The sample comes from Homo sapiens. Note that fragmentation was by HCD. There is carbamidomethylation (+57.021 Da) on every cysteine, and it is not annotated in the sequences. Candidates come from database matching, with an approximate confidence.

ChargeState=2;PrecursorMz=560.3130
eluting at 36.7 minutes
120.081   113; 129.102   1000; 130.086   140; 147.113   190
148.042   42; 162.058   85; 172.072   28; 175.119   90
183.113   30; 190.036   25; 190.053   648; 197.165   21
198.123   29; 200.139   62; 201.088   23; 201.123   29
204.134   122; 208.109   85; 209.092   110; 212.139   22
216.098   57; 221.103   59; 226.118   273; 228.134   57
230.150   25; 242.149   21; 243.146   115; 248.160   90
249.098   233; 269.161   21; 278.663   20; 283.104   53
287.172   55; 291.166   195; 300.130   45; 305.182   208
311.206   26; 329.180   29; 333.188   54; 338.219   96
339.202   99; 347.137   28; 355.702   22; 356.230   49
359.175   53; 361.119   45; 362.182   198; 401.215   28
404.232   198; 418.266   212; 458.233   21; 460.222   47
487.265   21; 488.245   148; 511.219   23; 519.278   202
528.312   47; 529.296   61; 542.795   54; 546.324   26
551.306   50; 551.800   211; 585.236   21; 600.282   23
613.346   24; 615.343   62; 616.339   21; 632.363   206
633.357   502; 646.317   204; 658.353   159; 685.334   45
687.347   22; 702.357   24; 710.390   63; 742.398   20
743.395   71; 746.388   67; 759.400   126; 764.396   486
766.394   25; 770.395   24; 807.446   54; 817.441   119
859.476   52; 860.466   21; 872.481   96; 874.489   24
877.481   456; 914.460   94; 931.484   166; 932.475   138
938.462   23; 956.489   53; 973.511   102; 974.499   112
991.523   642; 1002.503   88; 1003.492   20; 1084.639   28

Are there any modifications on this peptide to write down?
No reportable modification.

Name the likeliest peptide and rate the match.
KNLMSQLGTK
Probability: 0.99

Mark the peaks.
ion	m/z
y1-H2O+	129.102
y1-NH3+	130.086
y1+	147.113
internal-NL-CO	200.139
internal-SQ	216.098
b2-NH3+	226.118
internal-NL	228.134
y2-H2O+	230.150
internal-QL	242.149
b2+	243.146
y2+	248.160
y3-H2O+	287.172
y3+	305.182
internal-SQL	329.180
b3-H2O+	338.219
b3-NH3+	339.202
internal-MSQ	347.137
b3+	356.230
internal-NLM	359.175
y4+	418.266
internal-LMSQ	460.222
b4+	487.265
y5-H2O+	528.312
y5-NH3+	529.296
y5+	546.324
precursor-H2O++	551.306
precursor-NH3++	551.800
y6-H2O+	615.343
y6+	633.357
b6-NH3+	685.334
b6+	702.357
y7-H2O+	746.388
y7+	764.396
y8-H2O+	859.476
y8+	877.481
b9-NH3+	956.489
b9+	973.511
y9-NH3+	974.499
y9+	991.523

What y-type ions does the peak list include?
y1, y2, y3, y4, y5, y6, y7, y8 and y9.

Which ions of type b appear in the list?
b2, b3, b4, b6 and b9.